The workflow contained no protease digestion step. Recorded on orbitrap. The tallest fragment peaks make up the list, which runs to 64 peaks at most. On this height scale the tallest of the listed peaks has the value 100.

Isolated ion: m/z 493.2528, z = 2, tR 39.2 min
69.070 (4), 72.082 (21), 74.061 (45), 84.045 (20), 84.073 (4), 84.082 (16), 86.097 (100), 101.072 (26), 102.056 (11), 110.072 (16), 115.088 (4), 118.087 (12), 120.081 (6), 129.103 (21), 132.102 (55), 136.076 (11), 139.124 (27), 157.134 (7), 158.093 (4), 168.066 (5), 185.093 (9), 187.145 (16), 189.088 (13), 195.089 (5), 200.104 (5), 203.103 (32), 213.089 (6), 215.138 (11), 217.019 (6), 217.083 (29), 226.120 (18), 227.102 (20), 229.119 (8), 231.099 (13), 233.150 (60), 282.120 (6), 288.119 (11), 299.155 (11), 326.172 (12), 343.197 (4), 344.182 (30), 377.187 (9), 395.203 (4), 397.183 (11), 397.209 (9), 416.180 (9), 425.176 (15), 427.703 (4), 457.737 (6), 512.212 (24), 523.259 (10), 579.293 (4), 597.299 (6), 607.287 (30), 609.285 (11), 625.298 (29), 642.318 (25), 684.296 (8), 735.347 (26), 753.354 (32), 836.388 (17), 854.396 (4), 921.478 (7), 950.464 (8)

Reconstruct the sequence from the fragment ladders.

The precursor ion at m/z 493.2528 carries charge 2+, so its neutral mass is 984.491 Da.

b-ion ladder, read starting at the N-terminus, from a single proton (1.007):
b2 231.099: +230.092 = tentatively E + T, or M + V, order unknown
b3 288.119: +57.020 = G
b4 425.176: +137.057 = H
b5 512.212: +87.036 = S
b6 625.298: +113.086 = L/I
b7 753.354: +128.056 = Q
b8 854.396: +101.042 = T
Step from the final b ion to the whole peptide (MH+ - H2O): 113.09 = L/I

Sequence with mass gaps: <230.092>GHSLQTL. Each L may be isoleucine.

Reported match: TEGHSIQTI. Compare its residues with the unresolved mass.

The gap of 230.092 is TE, calculated 230.090.
Total: 984.488 Da calculated, 984.491 Da from the precursor.

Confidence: firm
Matched peaks: [(132.10, "y_1"), (233.15, "y_2"), (231.10, "b_2"), (288.12, "b_3"), (425.18, "b_4"), (213.09, "b_4++"), (512.21, "b_5"), (625.30, "b_6"), (753.35, "b_7"), (377.19, "b_7++"), (854.40, "b_8"), (427.70, "b_8++"), (215.14, "y_2-H2O"), (343.20, "y_3-H2O"), (344.18, "y_3-NH3"), (607.29, "b_6-H2O"), (735.35, "b_7-H2O"), (836.39, "b_8-H2O"), (74.06, "a_1"), (203.10, "a_2"), (397.18, "a_4"), (597.30, "a_6"), (195.09, "int GH"), (282.12, "int GHS"), (395.20, "int GHSI"), (84.05, "imm E-H2O"), (86.10, "imm L/I"), (101.07, "imm Q"), (102.06, "imm E"), (110.07, "imm H")]